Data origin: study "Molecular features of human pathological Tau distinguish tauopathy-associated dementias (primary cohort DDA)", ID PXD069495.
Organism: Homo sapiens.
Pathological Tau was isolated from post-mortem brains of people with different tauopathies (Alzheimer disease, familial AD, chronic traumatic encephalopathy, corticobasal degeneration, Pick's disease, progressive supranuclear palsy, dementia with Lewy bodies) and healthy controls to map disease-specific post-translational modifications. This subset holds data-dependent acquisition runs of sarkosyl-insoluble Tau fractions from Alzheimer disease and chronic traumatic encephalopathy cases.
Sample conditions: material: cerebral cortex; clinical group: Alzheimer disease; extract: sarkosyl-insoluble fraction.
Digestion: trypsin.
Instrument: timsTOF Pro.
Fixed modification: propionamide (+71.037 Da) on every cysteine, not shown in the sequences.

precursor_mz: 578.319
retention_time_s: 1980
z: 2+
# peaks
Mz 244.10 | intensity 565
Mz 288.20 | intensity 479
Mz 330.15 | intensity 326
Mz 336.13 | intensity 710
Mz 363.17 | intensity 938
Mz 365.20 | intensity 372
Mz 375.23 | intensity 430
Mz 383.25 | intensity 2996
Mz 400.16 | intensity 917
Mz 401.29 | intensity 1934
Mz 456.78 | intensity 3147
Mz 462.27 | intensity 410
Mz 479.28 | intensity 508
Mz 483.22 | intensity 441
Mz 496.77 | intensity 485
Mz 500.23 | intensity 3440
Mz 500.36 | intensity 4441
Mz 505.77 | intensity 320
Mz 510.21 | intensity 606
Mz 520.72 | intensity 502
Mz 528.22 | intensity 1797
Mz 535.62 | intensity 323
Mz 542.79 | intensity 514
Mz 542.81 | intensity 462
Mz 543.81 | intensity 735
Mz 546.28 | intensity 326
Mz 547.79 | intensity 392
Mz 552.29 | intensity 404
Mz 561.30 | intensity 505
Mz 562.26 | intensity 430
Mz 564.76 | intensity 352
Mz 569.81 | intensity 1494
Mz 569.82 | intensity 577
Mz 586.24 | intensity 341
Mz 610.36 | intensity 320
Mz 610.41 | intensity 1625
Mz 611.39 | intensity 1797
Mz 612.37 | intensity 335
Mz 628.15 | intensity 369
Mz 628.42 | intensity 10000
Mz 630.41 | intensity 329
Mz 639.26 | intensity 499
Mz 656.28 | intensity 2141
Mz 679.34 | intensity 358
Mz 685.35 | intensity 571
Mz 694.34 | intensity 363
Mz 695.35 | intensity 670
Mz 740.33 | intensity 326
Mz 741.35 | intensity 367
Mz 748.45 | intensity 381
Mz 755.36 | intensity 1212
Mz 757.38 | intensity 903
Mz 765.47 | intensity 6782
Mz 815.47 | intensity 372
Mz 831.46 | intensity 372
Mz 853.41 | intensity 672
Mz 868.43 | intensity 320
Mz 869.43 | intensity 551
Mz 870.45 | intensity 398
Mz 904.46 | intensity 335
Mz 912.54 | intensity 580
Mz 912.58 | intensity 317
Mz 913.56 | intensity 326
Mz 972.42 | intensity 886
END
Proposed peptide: AGDFHQVIIR (confidence 0.99)
Mods: none; Calculated monoisotopic mass: 1154.6196 Da; Source protein: Probable serine carboxypeptidase CPVL (CPVL, Q9H3G5); Species: Homo sapiens
What each peak is:
288.20: y2
401.29: y3
500.36: y4
628.42: y5
765.47: y6
383.25: y6 2+
912.54: y7
456.78: y7 2+
542.79: y9 2+
528.22: b5
656.28: b6
755.36: b7
868.43: b8
611.39: y5-NH3
748.45: y6-NH3
505.77: y8-NH3 2+
510.21: b5-H2O
639.26: b6-NH3
500.23: a5
569.81: precursor-NH3 2+
365.20: internal HQV
400.16: internal DFH